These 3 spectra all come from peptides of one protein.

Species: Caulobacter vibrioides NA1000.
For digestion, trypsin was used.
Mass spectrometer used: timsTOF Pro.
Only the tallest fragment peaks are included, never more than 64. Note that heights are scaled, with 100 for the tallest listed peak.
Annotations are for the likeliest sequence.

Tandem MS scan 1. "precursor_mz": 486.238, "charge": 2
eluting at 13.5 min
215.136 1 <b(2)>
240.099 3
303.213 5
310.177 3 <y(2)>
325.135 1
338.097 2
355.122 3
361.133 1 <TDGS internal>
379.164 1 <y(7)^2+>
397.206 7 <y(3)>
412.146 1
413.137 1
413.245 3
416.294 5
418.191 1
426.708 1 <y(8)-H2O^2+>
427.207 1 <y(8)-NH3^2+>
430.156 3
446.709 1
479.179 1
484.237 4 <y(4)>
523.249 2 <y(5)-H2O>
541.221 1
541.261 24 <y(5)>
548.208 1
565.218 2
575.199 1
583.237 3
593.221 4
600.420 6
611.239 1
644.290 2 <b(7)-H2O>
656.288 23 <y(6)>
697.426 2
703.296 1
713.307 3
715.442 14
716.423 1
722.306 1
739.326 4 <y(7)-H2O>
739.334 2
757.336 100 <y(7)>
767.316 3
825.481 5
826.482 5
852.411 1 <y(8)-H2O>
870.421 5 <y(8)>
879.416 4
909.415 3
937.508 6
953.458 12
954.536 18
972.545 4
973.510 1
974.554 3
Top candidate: TLTDGSSYK
Confidence: 0.99

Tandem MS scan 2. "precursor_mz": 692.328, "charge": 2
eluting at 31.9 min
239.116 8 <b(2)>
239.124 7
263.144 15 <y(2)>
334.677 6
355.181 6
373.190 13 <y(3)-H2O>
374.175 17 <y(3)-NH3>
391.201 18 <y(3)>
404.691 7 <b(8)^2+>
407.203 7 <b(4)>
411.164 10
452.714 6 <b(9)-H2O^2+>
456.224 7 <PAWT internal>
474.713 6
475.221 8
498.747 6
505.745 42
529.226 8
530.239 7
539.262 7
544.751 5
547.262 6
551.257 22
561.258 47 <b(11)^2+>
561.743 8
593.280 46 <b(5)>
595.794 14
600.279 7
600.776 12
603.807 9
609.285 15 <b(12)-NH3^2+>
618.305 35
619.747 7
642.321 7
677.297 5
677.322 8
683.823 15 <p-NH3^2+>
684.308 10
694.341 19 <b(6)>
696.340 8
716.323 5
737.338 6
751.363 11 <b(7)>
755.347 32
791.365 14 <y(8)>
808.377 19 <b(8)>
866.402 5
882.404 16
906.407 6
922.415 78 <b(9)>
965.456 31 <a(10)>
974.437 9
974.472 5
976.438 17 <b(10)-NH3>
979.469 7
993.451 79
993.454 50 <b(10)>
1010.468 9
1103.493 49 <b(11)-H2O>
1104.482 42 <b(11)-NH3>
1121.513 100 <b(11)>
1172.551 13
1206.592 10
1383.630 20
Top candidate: THPAWTGGNAQLM
Confidence: 0.99

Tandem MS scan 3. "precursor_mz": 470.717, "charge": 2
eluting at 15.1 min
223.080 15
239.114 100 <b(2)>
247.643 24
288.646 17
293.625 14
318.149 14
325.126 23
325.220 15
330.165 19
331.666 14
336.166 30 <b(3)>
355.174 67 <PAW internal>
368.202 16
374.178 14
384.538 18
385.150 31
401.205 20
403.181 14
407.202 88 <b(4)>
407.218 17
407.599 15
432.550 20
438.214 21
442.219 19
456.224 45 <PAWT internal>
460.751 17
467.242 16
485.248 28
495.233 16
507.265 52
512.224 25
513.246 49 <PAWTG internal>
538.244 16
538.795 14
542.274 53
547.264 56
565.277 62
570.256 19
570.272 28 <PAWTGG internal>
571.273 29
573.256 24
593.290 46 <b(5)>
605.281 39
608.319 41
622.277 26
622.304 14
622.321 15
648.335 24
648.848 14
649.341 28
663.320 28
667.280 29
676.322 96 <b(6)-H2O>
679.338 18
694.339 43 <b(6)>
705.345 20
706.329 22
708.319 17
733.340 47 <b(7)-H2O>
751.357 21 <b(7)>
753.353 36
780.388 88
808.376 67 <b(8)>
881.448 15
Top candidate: THPAWTGGN
Confidence: 0.99

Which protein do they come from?
Large ribosomal subunit protein bL31 (rpmE, B8H4M5).

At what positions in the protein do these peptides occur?
TLTDGSSYK (15-23), THPAWTGGN (43-51), THPAWTGGNAQLM (43-55).

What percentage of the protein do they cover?
Coverage = 22/76 residues = 29%.